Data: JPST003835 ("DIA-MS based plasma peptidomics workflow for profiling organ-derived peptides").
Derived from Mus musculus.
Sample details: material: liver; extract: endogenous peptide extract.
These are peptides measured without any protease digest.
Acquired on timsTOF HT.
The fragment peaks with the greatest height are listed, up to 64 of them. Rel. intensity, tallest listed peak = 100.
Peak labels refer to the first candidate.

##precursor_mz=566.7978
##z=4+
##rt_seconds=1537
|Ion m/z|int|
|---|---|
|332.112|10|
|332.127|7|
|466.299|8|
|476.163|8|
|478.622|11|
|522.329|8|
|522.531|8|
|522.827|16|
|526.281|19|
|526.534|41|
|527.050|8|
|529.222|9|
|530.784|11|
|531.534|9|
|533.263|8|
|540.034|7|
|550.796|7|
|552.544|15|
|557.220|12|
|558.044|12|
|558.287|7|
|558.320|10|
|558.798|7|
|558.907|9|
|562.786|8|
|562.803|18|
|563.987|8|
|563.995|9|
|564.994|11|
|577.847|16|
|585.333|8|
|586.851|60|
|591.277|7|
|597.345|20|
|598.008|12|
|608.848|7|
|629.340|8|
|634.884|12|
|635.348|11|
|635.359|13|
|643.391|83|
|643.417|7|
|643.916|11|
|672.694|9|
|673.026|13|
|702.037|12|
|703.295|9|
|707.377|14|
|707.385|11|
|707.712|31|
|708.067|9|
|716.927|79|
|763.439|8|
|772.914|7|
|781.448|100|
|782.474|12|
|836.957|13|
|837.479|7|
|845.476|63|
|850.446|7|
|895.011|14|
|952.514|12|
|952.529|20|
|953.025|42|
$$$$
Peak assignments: y8++ at 522.329; y9++ at 586.851; y10++ at 643.391; y11++ at 716.927; y12++ at 781.448; y13++ at 845.476; y13+++ at 563.987; y14++ at 895.011; y15++ at 952.529; y15+++ at 635.348; y17+++ at 707.377; y17++++ at 530.784; y18++++ at 552.544; b5 at 476.163; b7 at 703.295; y9-H2O++ at 577.847; y10-NH3++ at 634.884; y13-NH3++ at 836.957; b6-H2O at 557.220; SED internal at 332.112; y17+++ isotope at 707.712; y15++ isotope at 953.025
Putative peptide: GSSEDVQEFLEIYRKHKAK, probability 99%
Modifications: none
Formula: C100H158N28O32
Calculated monoisotopic mass: 2263.1597 Da
Backbone bonds with an ion: 10 of 18
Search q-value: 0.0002
Protein match: Fructose-1,6-bisphosphatase 1 (Fbp1, Q9QXD6)
Location: 320-338
Protein's organism: Mus musculus
Neutral mass: 2263.162 Da
Order taken from the database: S3-E4, I12-K19